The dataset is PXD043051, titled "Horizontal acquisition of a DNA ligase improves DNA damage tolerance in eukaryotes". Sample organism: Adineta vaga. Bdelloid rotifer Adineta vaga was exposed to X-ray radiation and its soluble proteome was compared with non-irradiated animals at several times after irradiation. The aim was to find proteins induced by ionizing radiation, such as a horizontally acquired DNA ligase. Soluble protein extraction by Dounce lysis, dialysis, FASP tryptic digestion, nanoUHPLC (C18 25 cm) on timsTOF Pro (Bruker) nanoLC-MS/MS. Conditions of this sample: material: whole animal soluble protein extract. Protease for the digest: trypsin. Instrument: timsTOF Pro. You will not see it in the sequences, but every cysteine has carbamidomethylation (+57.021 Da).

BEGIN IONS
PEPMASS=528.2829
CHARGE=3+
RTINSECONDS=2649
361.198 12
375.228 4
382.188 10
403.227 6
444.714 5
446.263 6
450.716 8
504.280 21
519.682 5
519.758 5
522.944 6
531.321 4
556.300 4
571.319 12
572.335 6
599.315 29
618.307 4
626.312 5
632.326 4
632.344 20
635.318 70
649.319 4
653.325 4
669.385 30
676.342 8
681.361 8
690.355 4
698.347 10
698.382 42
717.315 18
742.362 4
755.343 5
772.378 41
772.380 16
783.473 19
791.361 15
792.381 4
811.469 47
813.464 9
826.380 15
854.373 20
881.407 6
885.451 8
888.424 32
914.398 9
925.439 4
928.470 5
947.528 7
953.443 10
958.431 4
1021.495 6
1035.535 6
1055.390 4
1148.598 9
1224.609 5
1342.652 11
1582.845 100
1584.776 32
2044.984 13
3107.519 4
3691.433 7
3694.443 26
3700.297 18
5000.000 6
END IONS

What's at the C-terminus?
Arginine, R.

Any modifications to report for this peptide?
Negative.

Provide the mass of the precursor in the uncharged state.
Multiplying (m/z − 1.00728) by 3 gives a neutral mass of 1581.827 Da.

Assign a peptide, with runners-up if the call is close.
RIEEAVLHMESLR, firm, 99%

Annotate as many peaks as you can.
p (1582.845) | y5 (635.318) | b7 (811.469) | b6 (698.382) | y6 (772.378) | b5 (599.315) | y4 (504.280) | a7 (783.473) | a5 (571.319) | int(LHM) (382.188) | y7 (885.451) | b6-NH3 (681.361) | y6-NH3 (755.343)
Probable co-eluting peptide: DRVWCHVWIGEK, 3+, precursor 528.93. Ions: y4 (446.263) | y5 (632.344) | b5 (717.315) | b6 (854.373) | b7 (953.443)